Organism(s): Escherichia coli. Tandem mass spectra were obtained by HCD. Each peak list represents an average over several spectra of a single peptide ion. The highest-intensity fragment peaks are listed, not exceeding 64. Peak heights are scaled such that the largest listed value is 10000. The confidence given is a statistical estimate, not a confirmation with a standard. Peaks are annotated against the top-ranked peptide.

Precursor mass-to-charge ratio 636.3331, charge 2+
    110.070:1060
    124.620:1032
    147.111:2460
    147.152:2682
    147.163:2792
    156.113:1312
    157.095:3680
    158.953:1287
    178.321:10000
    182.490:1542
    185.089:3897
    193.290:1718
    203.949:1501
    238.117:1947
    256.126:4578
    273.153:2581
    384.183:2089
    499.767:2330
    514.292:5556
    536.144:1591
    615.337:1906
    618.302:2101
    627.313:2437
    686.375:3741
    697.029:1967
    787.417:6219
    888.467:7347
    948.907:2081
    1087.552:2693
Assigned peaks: [(147.111, "y1 +K"), (514.292, "y6"), (615.337, "y7 +T"), (686.375, "y8 +A"), (787.417, "y9 +T"), (888.467, "y10 +T"), (1087.552, "y12 +AQ"), (185.089, "b2 +SP"), (256.126, "b3 +A"), (384.183, "b4 +Q"), (238.117, "b3-H2O"), (157.095, "a2"), (627.313, "parent-H2O++")]
ID: SPAQTTATPAAGAK
Confidence: almost certain
Mods: none; Elemental formula: C53H90N16O20; Species: Escherichia coli; Order not fixed by the main ion series: S1-P2, P9-A13